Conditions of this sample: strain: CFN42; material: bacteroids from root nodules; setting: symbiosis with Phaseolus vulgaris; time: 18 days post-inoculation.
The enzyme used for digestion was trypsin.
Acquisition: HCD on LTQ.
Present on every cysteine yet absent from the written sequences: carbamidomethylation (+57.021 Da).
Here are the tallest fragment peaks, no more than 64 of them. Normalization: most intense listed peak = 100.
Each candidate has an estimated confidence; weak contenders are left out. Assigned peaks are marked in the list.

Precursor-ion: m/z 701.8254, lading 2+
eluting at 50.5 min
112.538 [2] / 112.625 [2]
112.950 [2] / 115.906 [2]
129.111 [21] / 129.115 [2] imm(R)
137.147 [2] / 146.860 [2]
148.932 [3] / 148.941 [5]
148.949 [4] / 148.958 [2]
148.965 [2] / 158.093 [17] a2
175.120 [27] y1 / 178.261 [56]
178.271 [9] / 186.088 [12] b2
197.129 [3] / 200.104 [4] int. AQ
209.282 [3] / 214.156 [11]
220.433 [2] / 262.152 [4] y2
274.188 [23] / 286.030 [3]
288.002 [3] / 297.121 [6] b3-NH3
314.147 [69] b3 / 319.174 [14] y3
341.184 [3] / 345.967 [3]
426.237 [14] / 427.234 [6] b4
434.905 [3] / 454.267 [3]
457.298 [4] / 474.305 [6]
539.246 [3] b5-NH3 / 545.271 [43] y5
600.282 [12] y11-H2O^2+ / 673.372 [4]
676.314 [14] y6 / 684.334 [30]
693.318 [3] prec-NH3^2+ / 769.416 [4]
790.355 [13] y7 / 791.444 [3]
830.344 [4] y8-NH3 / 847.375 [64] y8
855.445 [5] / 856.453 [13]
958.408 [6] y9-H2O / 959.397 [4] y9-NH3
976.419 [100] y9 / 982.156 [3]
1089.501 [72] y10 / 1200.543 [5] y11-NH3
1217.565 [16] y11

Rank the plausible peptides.
#1 NAQIEGNMPEGSR 0.99

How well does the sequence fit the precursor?
The error is +4.0 ppm relative to the theoretical m/z of 701.8226.

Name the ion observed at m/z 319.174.
That peak, m/z 319.174, is y3: the last 3 residues (GSR), charge 1+.

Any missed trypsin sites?
No missed cleavages.